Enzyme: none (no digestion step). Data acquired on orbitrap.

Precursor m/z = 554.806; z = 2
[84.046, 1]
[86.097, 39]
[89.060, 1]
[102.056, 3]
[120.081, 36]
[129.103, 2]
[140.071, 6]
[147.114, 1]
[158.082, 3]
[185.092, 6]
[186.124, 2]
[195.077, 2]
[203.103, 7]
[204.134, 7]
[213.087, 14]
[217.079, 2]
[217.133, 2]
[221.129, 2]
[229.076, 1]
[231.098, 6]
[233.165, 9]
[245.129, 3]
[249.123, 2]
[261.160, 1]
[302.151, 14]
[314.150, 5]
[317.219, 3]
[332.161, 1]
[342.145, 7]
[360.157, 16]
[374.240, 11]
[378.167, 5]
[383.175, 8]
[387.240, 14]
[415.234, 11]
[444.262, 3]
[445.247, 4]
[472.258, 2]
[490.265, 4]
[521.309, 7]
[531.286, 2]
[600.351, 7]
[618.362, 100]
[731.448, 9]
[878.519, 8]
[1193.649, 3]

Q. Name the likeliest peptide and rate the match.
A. ETFIPFGIGK [very high]

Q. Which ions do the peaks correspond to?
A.
618.362	y6
86.097	imm(L/I)
120.081	imm(F)
360.157	b3-H2O
213.087	b2-H2O
302.151	internal PFG
415.234	internal IPFG
374.240	y4
731.448	y7
878.519	y8
204.134	y2
521.309	y5
203.103	a2
231.098	b2
378.167	b3
245.129	internal PF
317.219	y3
102.056	a1
129.103	y1-H2O
217.133	internal PF-CO
472.258	internal PFGIG
186.124	y2-H2O
249.123	internal TF
221.129	internal TF-CO
261.160	y5 2+
147.114	y1
84.046	imm(E-H2O)

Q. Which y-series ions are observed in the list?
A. y1, y2, y3, y4, y5, y6, y7 and y8.

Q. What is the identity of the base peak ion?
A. m/z 618.362 is y6: the last 6 residues (PFGIGK), charge 1+.